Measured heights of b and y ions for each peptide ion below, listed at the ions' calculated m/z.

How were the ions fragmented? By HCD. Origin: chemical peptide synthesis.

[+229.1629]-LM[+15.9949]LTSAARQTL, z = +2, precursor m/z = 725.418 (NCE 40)
132.102 | 14 = y1; 233.150 | 16 = y2; 343.254 | 100 = b1; 361.208 | 4 = y3; 490.290 | 20 = b2; 517.309 | 6 = y4; 545.318 | 10 = b8++; 554.295 | 2 = y10++; 588.346 | 9 = y5; 603.374 | 8 = b3;
659.383 | 20 = y6; 704.421 | 7 = b4; 746.416 | 51 = y7; 791.453 | 12 = b5; 847.463 | 35 = y8; 862.491 | 9 = b6; 933.528 | 5 = b7; 960.547 | 27 = y9; 1107.583 | 3 = y10

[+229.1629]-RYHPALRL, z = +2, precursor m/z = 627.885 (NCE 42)
132.102 | 11 = y1; 288.203 | 20 = y2; 386.271 | 44 = b1; 392.227 | 54 = b4++; 427.745 | 100 = b5++; 484.287 | 24 = b6++; 549.335 | 32 = b2; 569.377 | 32 = y5; 686.394 | 48 = b3; 706.436 | 26 = y6;
869.499 | 35 = y7; 967.568 | 29 = b6

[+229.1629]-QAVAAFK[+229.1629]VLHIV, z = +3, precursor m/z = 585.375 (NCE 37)
120.081 | 6 = imm F; 231.170 | 5 = y2; 358.229 | 4 = b1; 368.229 | 7 = y3; 429.266 | 7 = b2; 528.334 | 9 = b3; 587.871 | 62 = b7++; 599.371 | 10 = b4; 637.405 | 76 = b8++; 670.409 | 9 = b5;
693.947 | 100 = b9++; 762.477 | 12 = b10++; 817.477 | 1 = b6

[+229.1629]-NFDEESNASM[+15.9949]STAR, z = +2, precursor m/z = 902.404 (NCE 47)
175.119 | 99 = y1; 246.156 | 48 = y2; 344.213 | 94 = b1; 347.204 | 47 = y3; 434.236 | 33 = y4; 535.233 | 1 = y10++; 606.308 | 100 = b3; 735.351 | 41 = b4; 864.394 | 29 = b5; 951.426 | 15 = b6;
1065.469 | 12 = b7; 1136.506 | 3 = b8; 1223.538 | 1 = b9

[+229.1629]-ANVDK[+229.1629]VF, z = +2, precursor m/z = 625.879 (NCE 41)
166.086 | 1 = y1; 301.207 | 31 = b1; 415.250 | 48 = b2; 493.805 | 23 = b5++; 514.319 | 21 = b3; 543.340 | 8 = b6++; 622.413 | 57 = y3; 629.346 | 100 = b4; 737.440 | 17 = y4; 836.508 | 7 = y5;
950.551 | 13 = y6

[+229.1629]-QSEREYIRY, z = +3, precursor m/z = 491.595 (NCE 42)
182.081 | 17 = y1; 338.182 | 29 = y2; 358.229 | 89 = b1; 365.706 | 35 = b4++; 430.227 | 89 = b5++; 445.261 | 82 = b2; 450.240 | 11 = y6++; 451.266 | 100 = y3; 511.759 | 73 = b6++; 558.278 | 12 = y8++;
568.301 | 43 = b7++; 574.303 | 68 = b3; 614.330 | 64 = y4; 743.372 | 54 = y5; 1022.510 | 7 = b6

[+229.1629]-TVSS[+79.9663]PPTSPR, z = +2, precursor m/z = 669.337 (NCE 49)
175.119 | 47 = y1; 272.172 | 42 = y2; 331.218 | 100 = b1; 359.204 | 12 = y3; 430.286 | 51 = b2; 460.251 | 4 = y4; 517.318 | 23 = b3; 557.304 | 11 = y5; 654.357 | 62 = y6

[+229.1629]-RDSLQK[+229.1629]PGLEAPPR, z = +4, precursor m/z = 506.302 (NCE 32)
175.119 | 18 = y1; 185.116 | 5 = y3++; 193.639 | 2 = b1++; 251.153 | 43 = b2++; 272.172 | 4 = y2; 294.669 | 9 = b3++; 351.211 | 8 = b4++; 369.224 | 26 = y3; 396.248 | 42 = b6+++; 415.240 | 15 = b5++;
418.735 | 27 = y8++; 428.599 | 5 = b7+++; 440.262 | 51 = y4; 441.264 | 11 = y10+++; 447.607 | 16 = b8+++; 485.301 | 30 = b9+++; 501.298 | 4 = b2; 528.315 | 100 = b10+++; 551.994 | 99 = b11+++; 569.304 | 28 = y5;
584.345 | 14 = b12+++; 593.869 | 29 = b6++; 597.364 | 27 = y9++; 616.696 | 15 = b13+++; 661.393 | 14 = y10++; 670.906 | 7 = b8++; 682.388 | 9 = y6; 717.935 | 11 = y11++; 727.448 | 3 = b9++; 739.410 | 19 = y7;
761.451 | 31 = y12++; 791.969 | 11 = b10++; 818.965 | 4 = y13++; 827.488 | 14 = b11++; 829.473 | 4 = b5; 836.462 | 49 = y8

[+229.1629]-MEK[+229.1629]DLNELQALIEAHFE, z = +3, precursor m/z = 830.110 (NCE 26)
432.188 | 50 = y3; 481.773 | 100 = b4++; 780.429 | 50 = b9++; 815.947 | 50 = b10++; 872.489 | 100 = b11++; 929.031 | 50 = b12++; 993.553 | 100 = b13++; 1029.071 | 100 = b14++

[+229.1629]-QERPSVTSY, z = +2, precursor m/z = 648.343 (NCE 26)
182.081 | 23 = y1; 269.113 | 37 = y2; 358.229 | 11 = b1; 370.161 | 16 = y3; 463.766 | 15 = b6++; 487.271 | 29 = b2; 514.290 | 45 = b7++; 557.806 | 100 = b8++; 643.372 | 43 = b3; 653.314 | 42 = y6;
809.415 | 30 = y7; 926.526 | 12 = b6; 938.458 | 22 = y8

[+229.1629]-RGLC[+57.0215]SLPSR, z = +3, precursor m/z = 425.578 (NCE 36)
175.119 | 70 = y1; 180.106 | 13 = y3++; 193.639 | 8 = b1++; 222.150 | 8 = b2++; 262.151 | 8 = y2; 278.692 | 4 = b3++; 358.707 | 14 = b4++; 359.204 | 100 = y3; 386.271 | 2 = b1; 402.223 | 53 = b5++;
443.293 | 3 = b2; 458.765 | 51 = b6++; 472.288 | 18 = y4; 507.292 | 8 = b7++; 550.808 | 13 = b8++; 556.377 | 7 = b3; 559.320 | 56 = y5; 716.407 | 2 = b4; 719.350 | 13 = y6; 803.440 | 11 = b5;
832.435 | 4 = y7; 889.456 | 10 = y8; 916.524 | 10 = b6

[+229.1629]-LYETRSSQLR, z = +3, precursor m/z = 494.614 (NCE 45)
175.119 | 100 = y1; 288.203 | 13 = y2; 343.254 | 93 = b1; 373.717 | 4 = y6++; 416.262 | 8 = y3; 424.241 | 26 = y7++; 446.758 | 9 = b5++; 488.762 | 2 = y8++; 490.274 | 3 = b6++; 503.294 | 23 = y4;
506.318 | 57 = b2; 533.790 | 7 = b7++; 570.294 | 6 = y9++; 590.326 | 60 = y5; 597.819 | 7 = b8++; 635.360 | 39 = b3; 736.408 | 7 = b4; 847.474 | 3 = y7

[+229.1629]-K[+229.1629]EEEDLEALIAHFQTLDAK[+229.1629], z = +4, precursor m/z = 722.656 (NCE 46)
294.218 | 2 = b1++; 358.739 | 5 = b2++; 376.276 | 22 = y1; 423.260 | 6 = b3++; 447.313 | 50 = y2; 487.782 | 6 = b4++; 545.295 | 94 = b5++; 562.340 | 20 = y3; 587.428 | 2 = b1; 601.837 | 29 = b6++;
666.358 | 100 = b7++; 675.424 | 10 = y4; 701.877 | 91 = b8++; 716.471 | 1 = b2; 758.419 | 18 = b9++; 776.472 | 11 = y5; 814.961 | 2 = b10++; 845.513 | 2 = b3; 904.530 | 4 = y6; 974.556 | 1 = b4;
1051.599 | 4 = y7; 1089.583 | 6 = b5; 1202.667 | 1 = b6; 1331.709 | 4 = b7; 1402.747 | 4 = b8; 1515.831 | 1 = b9